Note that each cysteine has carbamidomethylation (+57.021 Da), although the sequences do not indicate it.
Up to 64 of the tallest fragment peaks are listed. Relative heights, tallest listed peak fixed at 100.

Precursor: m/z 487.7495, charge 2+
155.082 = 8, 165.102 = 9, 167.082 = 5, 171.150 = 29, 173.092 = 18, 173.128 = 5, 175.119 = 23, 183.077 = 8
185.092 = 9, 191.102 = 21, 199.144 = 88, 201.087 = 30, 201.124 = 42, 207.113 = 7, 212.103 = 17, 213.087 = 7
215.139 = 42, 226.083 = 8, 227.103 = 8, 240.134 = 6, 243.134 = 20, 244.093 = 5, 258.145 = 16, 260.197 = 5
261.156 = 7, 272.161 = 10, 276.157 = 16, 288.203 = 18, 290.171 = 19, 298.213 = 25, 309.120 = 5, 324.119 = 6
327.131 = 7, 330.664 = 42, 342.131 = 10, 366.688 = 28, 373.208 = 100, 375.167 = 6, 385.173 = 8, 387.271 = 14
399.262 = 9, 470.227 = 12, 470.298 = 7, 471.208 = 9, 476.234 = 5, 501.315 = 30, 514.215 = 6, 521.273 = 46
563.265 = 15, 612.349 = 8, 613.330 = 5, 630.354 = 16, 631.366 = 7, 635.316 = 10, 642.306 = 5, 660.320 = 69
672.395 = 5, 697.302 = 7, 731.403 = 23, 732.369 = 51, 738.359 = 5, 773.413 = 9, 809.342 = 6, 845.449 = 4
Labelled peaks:
  175.12 y1
  226.08 b2-H2O
  244.09 b2
  288.20 y2
  327.13 b3-H2O
  387.27 y3
  501.32 y4
  612.35 y5-H2O
  613.33 y5-NH3
  630.35 y5
  731.40 y6
  845.45 y7
Best match: ENTENVLR (90%)
Calculated monoisotopic mass: 973.4829 Da; Share of listed intensity explained: 14%; Backbone bonds with an ion: 7 of 7; Protein's organism: Aquifex aeolicus; Stretches of unproven order: none

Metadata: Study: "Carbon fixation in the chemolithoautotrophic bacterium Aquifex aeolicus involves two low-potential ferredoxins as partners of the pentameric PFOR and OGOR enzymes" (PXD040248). The sample material stems from Aquifex aeolicus. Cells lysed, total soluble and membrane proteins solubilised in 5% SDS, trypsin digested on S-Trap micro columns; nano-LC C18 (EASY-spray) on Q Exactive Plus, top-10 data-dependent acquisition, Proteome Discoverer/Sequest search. Digest: trypsin. Fragmentation was done with HCD.